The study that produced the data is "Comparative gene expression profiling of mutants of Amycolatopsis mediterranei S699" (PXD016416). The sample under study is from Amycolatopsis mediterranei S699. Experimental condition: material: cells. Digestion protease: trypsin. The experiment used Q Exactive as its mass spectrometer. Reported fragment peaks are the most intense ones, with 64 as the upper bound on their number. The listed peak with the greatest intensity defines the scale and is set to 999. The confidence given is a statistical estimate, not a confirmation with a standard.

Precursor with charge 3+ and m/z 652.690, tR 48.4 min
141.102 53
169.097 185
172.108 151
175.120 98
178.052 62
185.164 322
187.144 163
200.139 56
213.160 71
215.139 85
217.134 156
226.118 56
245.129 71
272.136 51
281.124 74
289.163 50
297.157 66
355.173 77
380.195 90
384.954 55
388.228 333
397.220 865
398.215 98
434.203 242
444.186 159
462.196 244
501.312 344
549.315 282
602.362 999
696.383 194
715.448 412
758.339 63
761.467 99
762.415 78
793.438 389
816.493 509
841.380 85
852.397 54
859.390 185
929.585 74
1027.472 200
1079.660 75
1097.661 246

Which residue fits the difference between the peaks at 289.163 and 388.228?
The residue matching the gap of 99.065 is valine (V), residue mass 99.068.

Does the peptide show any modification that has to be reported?
No, there is none to report.

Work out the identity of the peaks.
y1	175.120
y2	289.163
y3	388.228
y4	501.312
y5	602.362
y6	715.448
y7	816.493
y8	929.585
y10	1097.661
b5	462.196
b9	758.339
b10	859.390
b12	1027.472
y2-NH3	272.136
y10-H2O	1079.660
b4-H2O	281.124
b5-H2O	444.186
b10-H2O	841.380
a5	434.203
internal PA-CO	141.102
internal PA	169.097
internal IV-CO	185.164
internal LT-CO	187.144
internal IV	213.160
internal LT	215.139
internal PAG	226.118

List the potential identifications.
SGPGYPAGATPALTLTIVNR [99%]

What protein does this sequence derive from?
Lipoprotein (RAM_44530, A0A9R0P6P3), residues 55 to 74.

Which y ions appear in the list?
y1, y2, y3, y4, y5, y6, y7, y8 and y10.